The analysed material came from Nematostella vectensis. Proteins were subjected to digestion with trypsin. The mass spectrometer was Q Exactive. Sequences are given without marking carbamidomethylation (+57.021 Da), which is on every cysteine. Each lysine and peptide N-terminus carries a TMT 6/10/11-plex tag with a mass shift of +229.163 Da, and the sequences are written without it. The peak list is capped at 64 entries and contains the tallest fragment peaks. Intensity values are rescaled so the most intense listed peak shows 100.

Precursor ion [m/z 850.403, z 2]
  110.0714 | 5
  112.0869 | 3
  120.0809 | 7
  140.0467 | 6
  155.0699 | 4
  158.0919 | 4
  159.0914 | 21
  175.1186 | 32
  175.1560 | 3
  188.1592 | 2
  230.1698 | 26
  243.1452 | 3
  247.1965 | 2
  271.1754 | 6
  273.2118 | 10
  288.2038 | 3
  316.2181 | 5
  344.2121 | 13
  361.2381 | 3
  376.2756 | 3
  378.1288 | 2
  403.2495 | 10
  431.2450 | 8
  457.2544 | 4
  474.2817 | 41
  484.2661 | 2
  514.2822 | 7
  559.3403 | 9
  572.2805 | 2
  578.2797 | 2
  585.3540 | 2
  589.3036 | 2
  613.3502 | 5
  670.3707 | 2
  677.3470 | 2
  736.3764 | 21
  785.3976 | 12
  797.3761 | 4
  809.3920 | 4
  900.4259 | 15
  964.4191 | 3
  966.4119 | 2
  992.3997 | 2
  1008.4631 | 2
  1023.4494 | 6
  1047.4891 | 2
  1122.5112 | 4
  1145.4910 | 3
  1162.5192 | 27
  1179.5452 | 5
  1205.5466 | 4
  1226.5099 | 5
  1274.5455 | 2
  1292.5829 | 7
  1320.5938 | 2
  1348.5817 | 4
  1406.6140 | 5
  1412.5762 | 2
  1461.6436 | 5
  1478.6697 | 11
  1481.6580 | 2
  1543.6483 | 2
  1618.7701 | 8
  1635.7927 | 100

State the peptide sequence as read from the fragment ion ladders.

The neutral mass of the precursor (m/z 850.403, 2+) is 1698.791 Da.

The y series goes from the C-terminus, and its starting value is water plus a proton (19.018):
y1 175.1186: +156.1008 = R
y2 288.2038: +113.0852 = L/I
y3 474.2817: +186.0779 = W
y4 589.3036: +115.0219 = D
y5 736.3764: +147.0728 = F
y ion 1023.4494: +287.0730 = an open gap
y ion 1122.5112: +99.0618 = V
How far from the last y ion to MH+? 577.29 = an open gap

Stepping through the b ions from the N-terminus, beginning from a proton (1.007):
b1 344.2121: +343.2048 = N with the terminal +229.16
b2 431.2450: +87.0329 = S
b3 578.2797: +147.0347 = M(+15.99)
b4 677.3470: +99.0673 = V
b ion 964.4191: +287.0721 = an open gap
b ion 1226.5099: +262.0908 = possibly D + F, or M + M (order not shown)
b ion 1412.5762: +186.0663 = W
MH+ less water exceeds the last b ion by 269.21, corresponding to an open gap

Together the steps give NSM(+15.99)V{287.0721}FDWLR, with each open stretch written as its mass. Any L could be I.

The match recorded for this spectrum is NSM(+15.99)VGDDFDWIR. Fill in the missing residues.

GDD accounts for the 287.0721 gap (calc. 287.075).
Calculated mass 1698.787 Da; observed 1698.791 Da.

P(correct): 0.99
Fragment assignments: 112.0869 immonium R-NH3 | 120.0809 immonium F | 158.0919 y1-NH3 | 159.0914 immonium W | 175.1186 y1 | 230.1698 cleaved tag | 271.1754 y2-NH3 | 288.2038 y2 | 316.2181 a1 | 344.2121 b1 | 378.1288 int. DDF | 403.2495 a2 | 431.2450 b2 | 457.2544 y3-NH3 | 474.2817 y3 | 514.2822 b3-CH4SO | 572.2805 y4-NH3 | 578.2797 b3 | 589.3036 y4 | 613.3502 b4-CH4SO | 670.3707 b5-CH4SO | 677.3470 b4 | 736.3764 y5 | 785.3976 b6-CH4SO | 900.4259 b7-CH4SO | 964.4191 b7 | 1023.4494 y8 | 1047.4891 b8-CH4SO | 1122.5112 y9 | 1162.5192 b9-CH4SO | 1226.5099 b9 | 1292.5829 y11-CH4SO | 1412.5762 b10